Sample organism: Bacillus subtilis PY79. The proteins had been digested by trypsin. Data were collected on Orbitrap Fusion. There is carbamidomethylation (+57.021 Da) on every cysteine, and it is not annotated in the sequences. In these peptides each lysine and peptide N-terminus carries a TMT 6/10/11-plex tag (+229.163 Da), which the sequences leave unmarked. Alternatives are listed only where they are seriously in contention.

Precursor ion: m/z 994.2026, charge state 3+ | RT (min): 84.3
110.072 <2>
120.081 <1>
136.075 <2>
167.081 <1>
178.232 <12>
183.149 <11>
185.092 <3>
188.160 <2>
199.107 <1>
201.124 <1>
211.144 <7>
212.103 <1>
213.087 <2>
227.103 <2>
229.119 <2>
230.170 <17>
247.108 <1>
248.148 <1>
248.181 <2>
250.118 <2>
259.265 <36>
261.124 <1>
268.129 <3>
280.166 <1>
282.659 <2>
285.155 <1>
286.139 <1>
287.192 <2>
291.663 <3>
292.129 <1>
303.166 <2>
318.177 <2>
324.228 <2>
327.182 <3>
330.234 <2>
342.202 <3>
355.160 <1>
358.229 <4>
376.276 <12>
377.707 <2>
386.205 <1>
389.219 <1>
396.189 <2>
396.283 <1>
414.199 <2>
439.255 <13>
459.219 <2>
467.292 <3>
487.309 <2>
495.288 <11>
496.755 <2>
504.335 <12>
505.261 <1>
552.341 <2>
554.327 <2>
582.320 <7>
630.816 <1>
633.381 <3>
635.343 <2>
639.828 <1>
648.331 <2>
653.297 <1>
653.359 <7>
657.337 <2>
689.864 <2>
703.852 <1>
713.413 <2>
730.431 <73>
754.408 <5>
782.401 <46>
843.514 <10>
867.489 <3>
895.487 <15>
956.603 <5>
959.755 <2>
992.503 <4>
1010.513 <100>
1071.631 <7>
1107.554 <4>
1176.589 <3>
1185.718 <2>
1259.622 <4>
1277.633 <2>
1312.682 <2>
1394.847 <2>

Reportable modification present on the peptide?
None to report.

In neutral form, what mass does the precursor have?
2979.586 Da; that is (m/z − 1.00728) times 3.

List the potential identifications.
GAHSAEIDPSTQYPIIDLLPEQK - 99%

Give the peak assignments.
immonium H 110.07; immonium Y 136.08; int(PS-H2O) 167.08; int(PI-CO) 183.15; int(PS) 185.09; int(PE-CO) 199.11; int(ID-CO) 201.12; int(PI) 211.14; int(DP) 213.09; int(PE) 227.10; int(ID) 229.12; tag ion 230.17; b3²⁺ 248.15; int(YP) 261.12; int(PST-H2O) 268.13; b4-H2O²⁺ 282.66; int(PST) 286.14; b1 287.19; b4²⁺ 291.66; int(QY) 292.13; b5-H2O²⁺ 318.18; int(PII) 324.23; b5²⁺ 327.18; a2 330.23; int(IID) 342.20; int(PEQ) 355.16; b2 358.23; y1 376.28; int(PSTQ) 414.20; int(PIID) 439.26; a3 467.29; y2-NH3 487.31; b3 495.29; b8-H2O²⁺ 496.76; y2 504.34; int(PIIDL) 552.34; a4 554.33; b4 582.32; y3 633.38; b5-H2O 635.34; b11²⁺ 648.33; b5 653.36; y4 730.43; a6 754.41; b6 782.40; y5 843.51; a7 867.49; b7 895.49; y6 956.60; b8-H2O 992.50; b8 1010.51; y7 1071.63; b9 1107.55; b10-H2O 1176.59; b11-H2O 1277.63; y10 1394.85

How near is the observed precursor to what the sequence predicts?
Theoretical m/z = 994.2059, thus error = -3.3 ppm.

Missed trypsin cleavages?
Missed sites: 0.

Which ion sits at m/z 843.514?
What appears at m/z 843.514 is y5, namely the last 5 residues (LPEQK), charge 1+.